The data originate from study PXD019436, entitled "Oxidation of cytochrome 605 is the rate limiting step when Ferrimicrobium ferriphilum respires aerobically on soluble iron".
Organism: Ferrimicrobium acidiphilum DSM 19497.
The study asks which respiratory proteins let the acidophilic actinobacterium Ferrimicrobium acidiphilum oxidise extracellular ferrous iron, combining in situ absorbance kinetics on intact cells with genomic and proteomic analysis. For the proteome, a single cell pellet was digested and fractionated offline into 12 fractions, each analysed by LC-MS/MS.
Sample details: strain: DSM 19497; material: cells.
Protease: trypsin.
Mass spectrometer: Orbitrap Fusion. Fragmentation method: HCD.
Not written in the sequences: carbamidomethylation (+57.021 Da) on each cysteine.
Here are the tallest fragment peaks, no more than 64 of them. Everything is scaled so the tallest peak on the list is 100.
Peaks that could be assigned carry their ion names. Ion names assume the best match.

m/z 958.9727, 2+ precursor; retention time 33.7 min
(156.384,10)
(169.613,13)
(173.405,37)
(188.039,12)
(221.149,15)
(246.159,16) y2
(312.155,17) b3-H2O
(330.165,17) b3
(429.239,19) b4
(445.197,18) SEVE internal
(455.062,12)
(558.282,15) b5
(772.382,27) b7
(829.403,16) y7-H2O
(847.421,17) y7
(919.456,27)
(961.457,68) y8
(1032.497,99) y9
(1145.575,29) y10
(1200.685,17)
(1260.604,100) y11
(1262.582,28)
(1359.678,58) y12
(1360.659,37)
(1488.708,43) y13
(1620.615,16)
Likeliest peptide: ISEVEVDIANCQEALAR
Confidence: confident, 99%
Monoisotopic mass: 1915.9309 Da
Bond coverage: 9 of 16
Protein's organism: Ferrimicrobium acidiphilum
Measured neutral mass: 1915.931 Da
Order not fixed by the main ion series: I1-E3, C11-L15, A16-R17